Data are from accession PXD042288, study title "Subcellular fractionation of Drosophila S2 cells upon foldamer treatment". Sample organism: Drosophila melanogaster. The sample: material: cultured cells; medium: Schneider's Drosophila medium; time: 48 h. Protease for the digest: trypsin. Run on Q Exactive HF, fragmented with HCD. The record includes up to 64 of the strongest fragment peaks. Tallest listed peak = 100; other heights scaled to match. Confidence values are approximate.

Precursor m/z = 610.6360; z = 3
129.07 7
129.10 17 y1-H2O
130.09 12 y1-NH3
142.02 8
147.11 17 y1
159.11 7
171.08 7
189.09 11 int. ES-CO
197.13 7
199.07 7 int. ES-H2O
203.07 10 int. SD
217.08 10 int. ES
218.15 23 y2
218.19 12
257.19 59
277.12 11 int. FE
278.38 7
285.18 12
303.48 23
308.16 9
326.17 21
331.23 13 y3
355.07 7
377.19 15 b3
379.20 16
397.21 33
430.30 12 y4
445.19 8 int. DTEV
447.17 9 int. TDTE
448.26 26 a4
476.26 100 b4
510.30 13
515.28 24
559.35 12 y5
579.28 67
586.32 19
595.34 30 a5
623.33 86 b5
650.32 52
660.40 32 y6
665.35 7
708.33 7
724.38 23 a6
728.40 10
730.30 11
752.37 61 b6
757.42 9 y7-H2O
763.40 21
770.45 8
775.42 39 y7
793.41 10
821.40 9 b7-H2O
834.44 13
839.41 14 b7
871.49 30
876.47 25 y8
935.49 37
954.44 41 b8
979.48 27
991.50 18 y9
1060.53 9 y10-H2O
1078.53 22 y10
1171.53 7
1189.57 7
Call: RGYVFESDTDTEVIAK (0.99)
Modifications: none | Theoretical neutral mass: 1828.8843 Da | Precursor mass error: +1.0 ppm | Explained intensity: 55% | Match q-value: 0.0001 | Source protein: glutamine--fructose-6-phosphate transaminase (isomerizing) (Gfat2, Q9VAW3) | Residues the ladder does not order: R1-Y3